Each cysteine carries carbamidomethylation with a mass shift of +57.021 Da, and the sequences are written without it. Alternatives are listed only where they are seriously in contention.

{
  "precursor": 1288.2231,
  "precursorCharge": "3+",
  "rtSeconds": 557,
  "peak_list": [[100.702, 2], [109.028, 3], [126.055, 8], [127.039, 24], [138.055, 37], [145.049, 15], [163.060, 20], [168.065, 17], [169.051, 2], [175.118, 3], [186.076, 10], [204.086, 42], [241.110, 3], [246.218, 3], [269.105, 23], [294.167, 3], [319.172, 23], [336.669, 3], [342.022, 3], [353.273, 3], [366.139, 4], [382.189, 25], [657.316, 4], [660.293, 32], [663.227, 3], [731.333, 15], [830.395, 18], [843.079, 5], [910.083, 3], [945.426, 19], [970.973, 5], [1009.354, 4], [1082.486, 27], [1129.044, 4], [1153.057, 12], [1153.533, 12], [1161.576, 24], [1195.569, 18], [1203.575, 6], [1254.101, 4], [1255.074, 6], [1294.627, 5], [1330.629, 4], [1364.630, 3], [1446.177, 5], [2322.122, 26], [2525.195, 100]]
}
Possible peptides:
1. MHIFQN[Glycan:HexNAc2Hex7]GSLVIHDVAPEDSGR 90%
Modified residues: an N-glycan of composition HexNAc2Hex7 on N6
Molecular formula: C158H252N32O77S
Theoretical neutral mass: 3861.6508 Da
Fragment ions: 138.055 HexNAc fragment | 168.065 HexNAc-2H2O | 175.118 y1 | 186.076 HexNAc-H2O | 204.086 HexNAc | 241.110 a2 | 269.105 b2 | 319.172 y3 | 366.139 HexHexNAc | 382.189 b3 | 657.316 b5 | 660.293 y6 | 731.333 y7 | 830.395 y8 | 945.426 y9 | 970.973 y18(2+) | 1082.486 y10 | 1161.576 Y0(2+) | 1195.569 y11 | 1294.627 y12 | 1364.630 Y2(2+) | 2322.122 Y0 | 2525.195 Y1

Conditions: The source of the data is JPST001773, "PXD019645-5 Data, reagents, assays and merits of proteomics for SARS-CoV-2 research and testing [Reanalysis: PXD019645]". Proteins were digested with trypsin. The experiment used Orbitrap Fusion Lumos as its mass spectrometer.